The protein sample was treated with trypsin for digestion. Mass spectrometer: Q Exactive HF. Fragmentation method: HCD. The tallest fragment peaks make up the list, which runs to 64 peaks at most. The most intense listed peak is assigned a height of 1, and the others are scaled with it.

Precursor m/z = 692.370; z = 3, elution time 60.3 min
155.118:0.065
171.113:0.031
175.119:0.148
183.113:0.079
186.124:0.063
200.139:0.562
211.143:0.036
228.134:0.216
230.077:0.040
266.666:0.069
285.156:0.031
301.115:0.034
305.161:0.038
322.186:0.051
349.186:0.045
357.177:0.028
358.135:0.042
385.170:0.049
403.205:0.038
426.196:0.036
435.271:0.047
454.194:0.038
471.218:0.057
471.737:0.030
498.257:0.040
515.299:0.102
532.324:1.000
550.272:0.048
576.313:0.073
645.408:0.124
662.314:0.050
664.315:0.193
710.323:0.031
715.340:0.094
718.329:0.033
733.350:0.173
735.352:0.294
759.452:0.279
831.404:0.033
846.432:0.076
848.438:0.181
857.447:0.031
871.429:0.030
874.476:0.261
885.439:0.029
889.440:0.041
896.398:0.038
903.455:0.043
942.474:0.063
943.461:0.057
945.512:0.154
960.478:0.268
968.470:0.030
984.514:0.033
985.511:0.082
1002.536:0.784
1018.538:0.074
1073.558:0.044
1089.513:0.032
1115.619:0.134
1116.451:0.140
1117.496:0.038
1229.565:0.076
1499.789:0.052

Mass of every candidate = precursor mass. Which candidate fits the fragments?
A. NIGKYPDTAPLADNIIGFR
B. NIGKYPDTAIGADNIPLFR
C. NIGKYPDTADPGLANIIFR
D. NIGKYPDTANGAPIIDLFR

(B)
A count of matched b and y ions gives 9 for A, 18 for B, 11 for C and 10 for D.

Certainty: secure
Fragment ions: 171.11 internal-IG; 175.12 y1+; 186.12 internal-GK; 200.14 a2+; 211.14 internal-IP; 228.13 b2+; 230.08 internal-DN; 266.67 y4++; 285.16 b3+; 301.12 internal-ADN; 305.16 y2-NH3+; 322.19 y2+; 349.19 internal-GKY; 357.18 internal-IGAD; 358.14 internal-GADN; 385.17 internal-PDTA; 435.27 y3+; 471.74 b9-H2O++; 498.26 internal-PDTAI; 515.30 y4-NH3+; 532.32 y4+; 576.31 b5+; 645.41 y5+; 759.45 y6+; 857.45 y7-NH3+; 871.43 b8-H2O+; 874.48 y7+; 889.44 b8+; 942.47 b9-H2O+; 945.51 y8+; 960.48 b9+; 985.51 y9-NH3+; 1002.54 y9+; 1073.56 b10+; 1115.62 y10+; 1499.79 y14+
Likely co-fragmented peptide: ASVNSHNWYGLLANFNNR, 3+, precursor 693.01. Ions: 403.21 y3+; 550.27 y4+; 664.32 y5+; 710.32 b7+; 735.35 y6+; 848.44 y7+; 896.40 b8+; 1018.54 y9+; 1229.57 b11+